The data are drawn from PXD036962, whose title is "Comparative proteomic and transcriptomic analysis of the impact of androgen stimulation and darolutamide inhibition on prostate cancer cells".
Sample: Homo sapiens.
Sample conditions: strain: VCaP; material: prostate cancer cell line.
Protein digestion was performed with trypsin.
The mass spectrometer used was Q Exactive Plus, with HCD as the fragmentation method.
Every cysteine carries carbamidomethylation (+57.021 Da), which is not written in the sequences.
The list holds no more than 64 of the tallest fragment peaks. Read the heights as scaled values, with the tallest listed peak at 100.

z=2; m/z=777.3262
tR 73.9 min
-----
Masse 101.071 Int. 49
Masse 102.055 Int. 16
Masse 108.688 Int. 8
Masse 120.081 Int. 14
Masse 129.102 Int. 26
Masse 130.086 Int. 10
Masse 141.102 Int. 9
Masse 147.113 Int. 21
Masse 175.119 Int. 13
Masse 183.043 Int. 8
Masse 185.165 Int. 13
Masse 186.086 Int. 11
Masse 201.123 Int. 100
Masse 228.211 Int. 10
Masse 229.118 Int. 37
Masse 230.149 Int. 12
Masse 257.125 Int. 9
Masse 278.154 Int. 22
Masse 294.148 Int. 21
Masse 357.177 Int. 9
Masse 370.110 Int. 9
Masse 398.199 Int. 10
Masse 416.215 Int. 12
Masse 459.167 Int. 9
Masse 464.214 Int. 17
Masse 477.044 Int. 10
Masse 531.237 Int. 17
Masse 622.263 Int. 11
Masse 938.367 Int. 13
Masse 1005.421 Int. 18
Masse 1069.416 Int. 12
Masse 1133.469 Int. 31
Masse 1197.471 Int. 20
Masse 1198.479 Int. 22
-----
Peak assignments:
y_1 +K 147.11
y_2 +M 278.15
y_4 +AD 464.21
y_9 1069.42
y_11 +GA 1197.47
b_2 +DL 229.12
b_3 +Q 357.18
y_1-H2O 129.10
y_1-NH3 130.09
y_9-CH4SO 1005.42
y_11-CH4SO 1133.47
a_2 201.12
internal QGA 257.13
immonium Q 101.07
y_11 13C 1198.48
Sequence: DLQGAM[Oxidation]DDLDADMK (75%); alternatively DLQGAMDDLDADM[Oxidation]K (15%)
Localization is not certain.
From protein: Utrophin (UTRN, P46939) | Protein positions: 2695-2708